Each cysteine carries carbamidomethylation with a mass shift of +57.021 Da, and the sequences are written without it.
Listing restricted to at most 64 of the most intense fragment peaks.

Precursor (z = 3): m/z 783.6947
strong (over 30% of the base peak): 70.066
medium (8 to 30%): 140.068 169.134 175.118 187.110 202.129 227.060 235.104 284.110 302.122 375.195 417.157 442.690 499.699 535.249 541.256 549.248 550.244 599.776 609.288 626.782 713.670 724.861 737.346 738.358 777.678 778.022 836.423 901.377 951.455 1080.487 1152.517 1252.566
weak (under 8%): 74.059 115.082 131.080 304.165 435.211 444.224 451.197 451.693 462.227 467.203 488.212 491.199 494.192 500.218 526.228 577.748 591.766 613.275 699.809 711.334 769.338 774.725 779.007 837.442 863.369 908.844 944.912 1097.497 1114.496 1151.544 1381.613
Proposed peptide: EGATFHSGNPVTAEDVQFSAER (confidence 99%)
Calculated mass: 2348.0669 Da; Matched intensity: 56%; Protein: ABC transporter substrate-binding protein (BM92_19575, M0IQ54); Organism: Haloferax mediterranei; Residues the ladder does not order: E1-N9, P10-V11
Fragment ions: 70.066 [immonium P], 74.059 [immonium T], 175.118 [y1], 235.104 [internal-FS], 304.165 [y2], 375.195 [y3], 417.157 [internal-TAED], 444.224 [y4-H2O], 451.197 [b9^2], 462.227 [y4], 488.212 [b5-H2O], 491.199 [b10-NH3^2], 549.248 [b11^2], 599.776 [b12^2], 609.288 [y5], 626.782 [y11^2], 699.809 [b14^2], 724.861 [y13^2], 737.346 [y6], 769.338 [b8-H2O], 777.678 [parent-H2O^3], 778.022 [parent-NH3^3], 836.423 [y7], 901.377 [b9], 951.455 [y8], 1080.487 [y9], 1097.497 [b11], 1151.544 [y10], 1252.566 [y11], 1381.613 [b14-NH3]

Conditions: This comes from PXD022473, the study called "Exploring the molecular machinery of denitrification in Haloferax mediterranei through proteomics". Organism of origin: Haloferax mediterranei ATCC 33500. Experimental condition: strain: R-4 (ATCC 33500); material: membrane fraction (detergent micelles); genotype: wild type; treatment: anaerobic with 50 mM nitrate (denitrifying); time: 6 days anaerobic incubation; medium: 20% salt water with 0.5% yeast extract; extract: Triton X-100 solubilised membrane proteins; method: reversed-phase peptide LC, positive ESI QTOF, Auto MS/MS. Protease: trypsin. Acquired with CID fragmentation.